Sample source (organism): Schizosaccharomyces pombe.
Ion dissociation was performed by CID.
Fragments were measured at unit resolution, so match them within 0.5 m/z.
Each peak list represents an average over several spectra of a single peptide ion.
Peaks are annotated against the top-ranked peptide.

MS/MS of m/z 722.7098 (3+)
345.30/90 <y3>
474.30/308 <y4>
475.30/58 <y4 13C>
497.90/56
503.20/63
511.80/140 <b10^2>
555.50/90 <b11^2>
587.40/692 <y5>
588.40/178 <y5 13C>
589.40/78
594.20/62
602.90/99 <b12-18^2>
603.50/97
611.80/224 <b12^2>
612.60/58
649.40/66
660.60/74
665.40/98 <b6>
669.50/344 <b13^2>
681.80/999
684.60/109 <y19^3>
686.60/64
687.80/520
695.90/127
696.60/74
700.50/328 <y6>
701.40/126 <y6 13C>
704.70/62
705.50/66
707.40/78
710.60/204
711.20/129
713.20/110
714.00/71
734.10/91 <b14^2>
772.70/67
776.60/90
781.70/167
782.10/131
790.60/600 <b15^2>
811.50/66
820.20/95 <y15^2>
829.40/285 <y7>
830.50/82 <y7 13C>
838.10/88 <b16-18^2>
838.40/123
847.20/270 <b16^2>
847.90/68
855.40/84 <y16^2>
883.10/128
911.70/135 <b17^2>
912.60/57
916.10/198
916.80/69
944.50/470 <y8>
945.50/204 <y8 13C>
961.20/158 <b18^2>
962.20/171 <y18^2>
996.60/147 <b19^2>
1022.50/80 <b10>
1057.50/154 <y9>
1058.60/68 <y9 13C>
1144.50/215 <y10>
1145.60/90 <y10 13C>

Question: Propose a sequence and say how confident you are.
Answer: DKNVAHSGNVSLDEIIEVAR, confident

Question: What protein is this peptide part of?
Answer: Large ribosomal subunit protein uL11A (rpl1201, P0CT83), residues 95 to 114 (not unique: other genes encoding it, 1).

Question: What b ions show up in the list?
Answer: b6, b10, b11, b12, b13, b14, b15, b16, b17, b18 and b19.